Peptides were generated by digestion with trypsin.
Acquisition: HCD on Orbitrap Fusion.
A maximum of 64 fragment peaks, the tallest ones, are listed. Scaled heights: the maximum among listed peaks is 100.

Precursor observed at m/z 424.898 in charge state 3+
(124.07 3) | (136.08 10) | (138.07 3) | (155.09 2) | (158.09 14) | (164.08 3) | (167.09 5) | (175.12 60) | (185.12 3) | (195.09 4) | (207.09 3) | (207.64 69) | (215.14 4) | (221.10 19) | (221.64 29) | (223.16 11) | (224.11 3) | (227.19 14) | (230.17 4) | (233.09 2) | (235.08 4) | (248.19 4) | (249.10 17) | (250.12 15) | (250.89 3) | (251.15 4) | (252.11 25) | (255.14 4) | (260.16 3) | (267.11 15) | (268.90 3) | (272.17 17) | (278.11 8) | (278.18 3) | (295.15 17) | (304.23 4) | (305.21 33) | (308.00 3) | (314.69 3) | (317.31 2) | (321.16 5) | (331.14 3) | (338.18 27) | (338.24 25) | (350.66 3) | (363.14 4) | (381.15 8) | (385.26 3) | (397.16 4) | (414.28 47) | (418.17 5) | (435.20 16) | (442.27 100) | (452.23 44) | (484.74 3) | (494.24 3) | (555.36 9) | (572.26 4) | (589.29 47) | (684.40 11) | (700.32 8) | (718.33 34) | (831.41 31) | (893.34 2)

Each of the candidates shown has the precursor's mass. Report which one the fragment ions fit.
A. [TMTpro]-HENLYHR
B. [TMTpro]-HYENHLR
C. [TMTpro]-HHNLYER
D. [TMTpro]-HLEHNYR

Answer: D
In terms of matched b and y ions, the counts are 4 for A, 4 for B, 4 for C and 12 for D.

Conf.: 99%
Labelled peaks: 175.12 y1, 338.18 y2, 452.23 y3, 589.29 y4, 295.15 y4++, 718.33 y5, 831.41 y6, 442.27 b1, 221.64 b1++, 555.36 b2, 278.18 b2++, 684.40 b3, 158.09 y1-NH3, 321.16 y2-NH3, 435.20 y3-NH3, 572.26 y4-NH3, 700.32 y5-H2O, 350.66 y5-H2O++, 414.28 a1, 224.11 int(HN-CO), 249.10 int(EH-H2O), 250.12 int(NY-CO), 252.11 int(HN), 267.11 int(EH), 278.11 int(NY), 363.14 int(EHN-H2O), 381.15 int(EHN), 494.24 int(LEHN), 136.08 imm(Y), 305.21 tag ion